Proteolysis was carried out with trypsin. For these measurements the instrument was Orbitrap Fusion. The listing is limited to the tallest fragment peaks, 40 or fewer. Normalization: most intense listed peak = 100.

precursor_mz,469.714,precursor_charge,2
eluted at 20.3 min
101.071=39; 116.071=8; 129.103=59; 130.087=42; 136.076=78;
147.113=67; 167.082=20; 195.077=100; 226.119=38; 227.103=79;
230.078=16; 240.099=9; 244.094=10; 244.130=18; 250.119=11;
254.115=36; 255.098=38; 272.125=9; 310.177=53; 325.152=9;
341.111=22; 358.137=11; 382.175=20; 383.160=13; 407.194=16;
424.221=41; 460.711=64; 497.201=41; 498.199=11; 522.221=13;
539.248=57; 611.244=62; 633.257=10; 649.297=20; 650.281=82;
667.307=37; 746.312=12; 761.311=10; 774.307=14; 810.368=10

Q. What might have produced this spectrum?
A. QE[+14.0157]QDNYK
P(correct): 90%

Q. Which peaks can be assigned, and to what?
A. 650.281 is y5-NH3+; 136.076 is immonium Y; 147.113 is y1+; 460.711 is precursor-H2O++; 611.244 is b5-H2O+; 129.103 is y1-H2O+; 539.248 is y4+; 310.177 is y2+; 130.087 is y1-NH3+; 424.221 is y3+; 497.201 is b4-H2O+; 101.071 is a1+; 255.098 is b2-NH3+; 667.307 is y5+; 254.115 is b2-H2O+; 382.175 is b3-H2O+; 649.297 is y5-H2O+; 244.130 is a2+; 407.194 is y3-NH3+; 230.078 is int(DN); 774.307 is b6-H2O+; 383.160 is b3-NH3+; 522.221 is y4-NH3+; 358.137 is int(QDN); 244.094 is int(QD); 810.368 is y6+; 325.152 is y5-H2O++; 272.125 is b2+

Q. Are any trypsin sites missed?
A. It has none.

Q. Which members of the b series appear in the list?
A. b2.

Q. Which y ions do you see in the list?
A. y1, y2, y3, y4, y5 and y6.

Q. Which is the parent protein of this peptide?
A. Paramyosin (MEDL_24660, A0A8S3RM96), residues 698 to 704.